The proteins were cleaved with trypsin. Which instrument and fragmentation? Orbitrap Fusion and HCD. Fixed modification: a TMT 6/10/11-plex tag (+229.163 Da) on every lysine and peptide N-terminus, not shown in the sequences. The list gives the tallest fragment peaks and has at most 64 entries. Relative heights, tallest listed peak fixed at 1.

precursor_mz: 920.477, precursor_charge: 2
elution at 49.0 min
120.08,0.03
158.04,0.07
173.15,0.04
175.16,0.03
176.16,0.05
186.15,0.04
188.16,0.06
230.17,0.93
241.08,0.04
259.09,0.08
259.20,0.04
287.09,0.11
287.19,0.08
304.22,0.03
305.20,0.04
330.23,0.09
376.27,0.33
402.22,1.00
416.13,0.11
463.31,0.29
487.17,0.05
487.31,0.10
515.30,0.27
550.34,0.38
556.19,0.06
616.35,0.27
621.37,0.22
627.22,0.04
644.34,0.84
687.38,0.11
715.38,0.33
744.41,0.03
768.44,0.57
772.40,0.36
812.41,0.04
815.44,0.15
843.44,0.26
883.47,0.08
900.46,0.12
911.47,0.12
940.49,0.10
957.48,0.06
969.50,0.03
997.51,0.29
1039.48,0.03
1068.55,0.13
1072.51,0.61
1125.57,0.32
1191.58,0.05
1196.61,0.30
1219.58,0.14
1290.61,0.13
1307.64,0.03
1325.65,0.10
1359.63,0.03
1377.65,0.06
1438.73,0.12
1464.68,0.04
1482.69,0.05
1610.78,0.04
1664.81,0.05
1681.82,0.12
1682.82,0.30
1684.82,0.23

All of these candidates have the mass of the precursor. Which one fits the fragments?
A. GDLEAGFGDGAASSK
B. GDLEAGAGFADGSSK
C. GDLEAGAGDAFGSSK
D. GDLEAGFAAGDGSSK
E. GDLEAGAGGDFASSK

E, which is GDLEAGAGGDFASSK.

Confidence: 0.99
Explained peaks: 376.27 y1+, 463.31 y2+, 550.34 y3+, 621.37 y4+, 768.44 y5+, 883.47 y6+, 940.49 y7+, 997.51 y8+, 1068.55 y9+, 1125.57 y10+, 1196.61 y11+, 1325.65 y12+, 1438.73 y13+, 287.19 b1+, 402.22 b2+, 515.30 b3+, 644.34 b4+, 715.38 b5+, 772.40 b6+, 843.44 b7+, 900.46 b8+, 957.48 b9+, 1072.51 b10+, 1219.58 b11+, 1290.61 b12+, 1377.65 b13+, 1464.68 b14+, 1307.64 y12-H2O+, 1359.63 b13-H2O+, 259.20 a1+, 487.31 a3+, 616.35 a4+, 687.38 a5+, 744.41 a6+, 815.44 a7+, 1191.58 a11+, 911.47 prec-H2O++, 120.08 imm(F), 230.17 intact tag